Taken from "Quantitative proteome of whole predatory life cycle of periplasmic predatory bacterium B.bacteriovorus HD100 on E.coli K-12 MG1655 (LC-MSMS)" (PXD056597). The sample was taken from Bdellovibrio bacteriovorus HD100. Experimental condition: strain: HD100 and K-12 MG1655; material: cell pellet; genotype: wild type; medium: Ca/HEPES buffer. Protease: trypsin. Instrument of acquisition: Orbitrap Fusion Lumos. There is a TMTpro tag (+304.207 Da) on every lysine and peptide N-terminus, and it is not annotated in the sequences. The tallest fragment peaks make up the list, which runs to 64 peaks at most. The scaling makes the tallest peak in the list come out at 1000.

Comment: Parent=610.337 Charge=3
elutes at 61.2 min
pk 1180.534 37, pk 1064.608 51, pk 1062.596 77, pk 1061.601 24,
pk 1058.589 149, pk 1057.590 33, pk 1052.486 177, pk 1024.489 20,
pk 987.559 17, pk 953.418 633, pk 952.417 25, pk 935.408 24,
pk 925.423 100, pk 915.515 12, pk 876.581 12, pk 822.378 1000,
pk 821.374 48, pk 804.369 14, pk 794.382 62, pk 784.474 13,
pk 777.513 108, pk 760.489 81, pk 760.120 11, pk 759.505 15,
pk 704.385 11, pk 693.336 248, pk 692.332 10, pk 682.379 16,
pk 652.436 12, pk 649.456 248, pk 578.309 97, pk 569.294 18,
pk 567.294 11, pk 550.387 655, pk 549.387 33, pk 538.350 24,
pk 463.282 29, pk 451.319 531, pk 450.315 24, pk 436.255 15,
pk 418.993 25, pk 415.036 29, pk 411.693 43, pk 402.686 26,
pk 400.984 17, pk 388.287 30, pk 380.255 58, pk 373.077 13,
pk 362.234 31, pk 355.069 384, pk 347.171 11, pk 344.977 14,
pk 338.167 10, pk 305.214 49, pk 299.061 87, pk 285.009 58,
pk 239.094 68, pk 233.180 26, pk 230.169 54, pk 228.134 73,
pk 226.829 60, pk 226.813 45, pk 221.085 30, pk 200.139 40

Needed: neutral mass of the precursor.
1827.989 Da, the result of (m/z minus 1.00728) times 3.

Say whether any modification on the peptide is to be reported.
No, nothing to report.

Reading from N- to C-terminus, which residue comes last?
K, that is, lysine.

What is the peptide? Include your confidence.
1. GTDDEMVQVVK | 99%

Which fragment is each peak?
[(451.32, "y1"), (550.39, "y2"), (649.46, "y3"), (777.51, "y4"), (876.58, "y5"), (362.23, "b1"), (463.28, "b2"), (578.31, "b3"), (693.34, "b4"), (822.38, "b5"), (953.42, "b6"), (1052.49, "b7"), (1180.53, "b8"), (759.51, "y4-H2O"), (760.49, "y4-NH3"), (804.37, "b5-H2O"), (935.41, "b6-H2O"), (794.38, "a5"), (925.42, "a6"), (1024.49, "a7"), (200.14, "int VQ-CO"), (228.13, "int VQ"), (305.21, "tag ion")]

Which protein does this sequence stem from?
Putative amidase (Bd2708, Q6MJR1), residues 285 to 295.

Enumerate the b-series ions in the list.
b1, b2, b3, b4, b5, b6, b7 and b8.

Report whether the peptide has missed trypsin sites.
It has none.